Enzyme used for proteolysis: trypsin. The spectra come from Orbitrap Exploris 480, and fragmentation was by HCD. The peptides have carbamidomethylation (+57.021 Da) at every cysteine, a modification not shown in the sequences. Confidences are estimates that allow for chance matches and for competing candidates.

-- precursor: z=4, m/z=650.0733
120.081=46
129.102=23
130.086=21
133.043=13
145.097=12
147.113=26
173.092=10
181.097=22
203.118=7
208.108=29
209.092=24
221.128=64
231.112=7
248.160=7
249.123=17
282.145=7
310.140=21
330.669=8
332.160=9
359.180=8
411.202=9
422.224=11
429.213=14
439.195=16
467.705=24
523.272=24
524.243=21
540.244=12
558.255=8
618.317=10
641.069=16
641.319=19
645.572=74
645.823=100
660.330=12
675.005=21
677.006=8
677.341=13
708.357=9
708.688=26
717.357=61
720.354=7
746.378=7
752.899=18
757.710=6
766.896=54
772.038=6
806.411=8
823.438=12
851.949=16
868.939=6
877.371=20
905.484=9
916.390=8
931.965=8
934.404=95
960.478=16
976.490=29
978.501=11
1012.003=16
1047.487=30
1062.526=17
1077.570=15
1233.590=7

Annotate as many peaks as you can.
y1	147.11
y2	248.16
y4	422.22
y5	523.27
y6	660.33
y6++	330.67
y7	717.36
y7++	359.18
y8++	439.20
y9	934.40
y9++	467.71
y10	1047.49
y10++	524.24
y12	1233.59
y16++	868.94
y18++	976.49
y19++	1012.00
y19+++	675.01
y20++	1062.53
y20+++	708.69
y21+++	757.71
y1-H2O	129.10
y1-NH3	130.09
y9-H2O	916.39
b2-H2O	208.11
b2-NH3	209.09
b3-NH3	310.14
b5-NH3	558.26
b14-H2O++	766.90
b15-H2O++	823.44
b16-H2O++	851.95
b17-H2O++	931.97
b18-H2O++	960.48
p-H2O++++	645.57
p-NH3++++	645.82
internal TA-CO	145.10
internal TA	173.09
internal TF-CO	221.13
internal TF-H2O	231.11
internal TF	249.12
imm(F)	120.08
imm(C(cam))	133.04

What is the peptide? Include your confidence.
{"QPTFTASQYRALSVLGCGHTSSTK": 0.99}

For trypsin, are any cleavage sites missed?
The peptide has 1, after R10.

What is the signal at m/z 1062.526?
The ion y20++ gives the peak at m/z 1062.526; it corresponds to the last 20 residues (TASQYRALSVLGCGHTSSTK), charge 2+.